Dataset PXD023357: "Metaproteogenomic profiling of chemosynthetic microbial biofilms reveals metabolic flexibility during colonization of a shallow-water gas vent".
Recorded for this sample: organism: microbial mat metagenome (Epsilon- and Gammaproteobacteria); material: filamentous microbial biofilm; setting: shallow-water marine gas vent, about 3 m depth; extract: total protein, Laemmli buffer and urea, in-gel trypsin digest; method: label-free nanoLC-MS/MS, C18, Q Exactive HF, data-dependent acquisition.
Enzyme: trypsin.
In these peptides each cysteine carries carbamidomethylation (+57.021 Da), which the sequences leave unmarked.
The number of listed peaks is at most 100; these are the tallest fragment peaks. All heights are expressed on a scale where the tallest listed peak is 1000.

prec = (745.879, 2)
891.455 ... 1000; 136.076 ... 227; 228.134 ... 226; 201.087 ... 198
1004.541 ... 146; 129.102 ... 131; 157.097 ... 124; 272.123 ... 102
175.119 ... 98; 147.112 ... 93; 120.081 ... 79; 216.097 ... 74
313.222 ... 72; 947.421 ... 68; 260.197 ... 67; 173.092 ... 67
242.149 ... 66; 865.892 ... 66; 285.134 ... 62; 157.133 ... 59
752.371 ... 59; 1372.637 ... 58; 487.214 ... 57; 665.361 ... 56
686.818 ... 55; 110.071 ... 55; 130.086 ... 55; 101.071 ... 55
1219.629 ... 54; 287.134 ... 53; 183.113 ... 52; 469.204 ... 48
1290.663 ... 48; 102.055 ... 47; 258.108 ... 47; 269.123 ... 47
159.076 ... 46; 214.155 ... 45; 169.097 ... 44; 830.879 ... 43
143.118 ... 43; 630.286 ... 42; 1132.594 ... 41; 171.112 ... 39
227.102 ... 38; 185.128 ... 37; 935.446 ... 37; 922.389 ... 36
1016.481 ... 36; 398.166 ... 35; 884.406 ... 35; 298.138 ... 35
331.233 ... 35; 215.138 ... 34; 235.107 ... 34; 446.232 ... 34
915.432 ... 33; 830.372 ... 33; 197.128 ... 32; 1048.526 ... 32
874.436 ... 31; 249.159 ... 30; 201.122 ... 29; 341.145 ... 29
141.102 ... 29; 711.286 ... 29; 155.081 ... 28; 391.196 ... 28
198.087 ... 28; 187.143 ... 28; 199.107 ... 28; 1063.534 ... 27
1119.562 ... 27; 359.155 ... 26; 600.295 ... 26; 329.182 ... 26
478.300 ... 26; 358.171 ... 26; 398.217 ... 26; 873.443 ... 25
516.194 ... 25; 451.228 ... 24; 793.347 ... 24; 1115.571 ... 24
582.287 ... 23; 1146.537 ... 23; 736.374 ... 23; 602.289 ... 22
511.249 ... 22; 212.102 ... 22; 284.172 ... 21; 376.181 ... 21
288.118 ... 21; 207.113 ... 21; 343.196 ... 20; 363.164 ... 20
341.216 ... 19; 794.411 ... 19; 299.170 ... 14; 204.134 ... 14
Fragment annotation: {"y(1) +R": 175.119, "y(3) +FE": 451.228, "y(5) +TI": 665.361, "y(6) +E": 794.411, "y(7) +P": 891.455, "y(7) 2+": 446.232, "y(8) +I": 1004.541, "y(9) +Q": 1132.594, "y(10) +S": 1219.629, "y(11) +A": 1290.663, "b(2) +AE": 201.087, "b(3) +A": 272.123, "b(4) +S": 359.155, "b(5) +Q": 487.214, "b(6) +I": 600.295, "y(2)-NH3": 287.134, "y(7)-H2O": 873.443, "y(7)-NH3": 874.436, "y(9)-NH3": 1115.571, "b(4)-H2O": 341.145, "b(5)-H2O": 469.204, "b(6)-H2O": 582.287, "a(2)": 173.092, "AS internal": 159.076, "TI-CO internal": 187.143, "TI-H2O internal": 197.128, "SQ-H2O internal": 198.087, "PE-CO internal": 199.107, "QI-CO internal": 214.155, "TI internal": 215.138, "SQ internal": 216.097, "PE internal": 227.102, "QI internal": 242.149, "EAS internal": 288.118, "SQI internal": 329.182, "immonium Q": 101.071, "immonium E": 102.055, "immonium F": 120.081}
Proposed peptides:
* AEASQIPETIFER 99%
Modifications: none | Bond coverage: 9 of 12 | Precursor neutral mass: 1489.743 Da